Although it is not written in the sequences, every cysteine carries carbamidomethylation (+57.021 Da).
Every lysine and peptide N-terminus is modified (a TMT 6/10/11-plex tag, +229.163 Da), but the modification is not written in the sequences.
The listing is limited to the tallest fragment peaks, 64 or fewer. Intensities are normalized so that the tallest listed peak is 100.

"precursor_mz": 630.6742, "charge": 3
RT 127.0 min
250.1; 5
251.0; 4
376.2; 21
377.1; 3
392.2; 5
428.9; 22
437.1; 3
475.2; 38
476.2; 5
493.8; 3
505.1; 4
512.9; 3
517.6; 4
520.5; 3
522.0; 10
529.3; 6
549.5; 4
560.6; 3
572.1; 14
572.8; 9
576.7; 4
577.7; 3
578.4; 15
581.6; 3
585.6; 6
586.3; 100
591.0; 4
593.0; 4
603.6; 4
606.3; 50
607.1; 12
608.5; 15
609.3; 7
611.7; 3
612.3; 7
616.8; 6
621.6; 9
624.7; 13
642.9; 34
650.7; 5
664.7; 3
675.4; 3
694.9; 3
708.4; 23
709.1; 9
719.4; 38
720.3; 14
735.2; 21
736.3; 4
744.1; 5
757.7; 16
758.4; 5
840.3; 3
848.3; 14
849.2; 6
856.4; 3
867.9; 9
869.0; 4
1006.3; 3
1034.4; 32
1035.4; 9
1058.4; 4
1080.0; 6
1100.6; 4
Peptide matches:
1) TECDLWHLMVK, 0.99
Precursor error: +3.3 ppm
Intensity explained: 71%
Bonds covered: 7 of 10
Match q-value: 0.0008
Species: Homo sapiens
Residues the ladder does not order: T1-D4
Assigned peaks:
- 376.2: y1
- 377.1: y1 isotope
- 428.9: y5^2+
- 475.2: y2
- 476.2: y2 isotope
- 517.6: b6^2+
- 522.0: y6^2+
- 578.4: y7^2+
- 586.3: b7^2+
- 606.3: y3
- 607.1: y3 isotope
- 624.7: parent-H2O^3+
- 642.9: b8^2+
- 708.4: b9^2+
- 719.4: y4
- 720.3: y4 isotope
- 735.2: b4
- 736.3: b4 isotope
- 757.7: b10^2+
- 848.3: b5
- 849.2: b5 isotope
- 856.4: y5
- 1034.4: b6
- 1035.4: b6 isotope

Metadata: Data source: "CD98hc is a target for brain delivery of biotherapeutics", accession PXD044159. Source species: Homo sapiens. Enzyme used for proteolysis: trypsin. Mass spectrometer: Orbitrap Fusion. Fragmentation method: CID. MS2 resolution: low (0.5 m/z tolerance).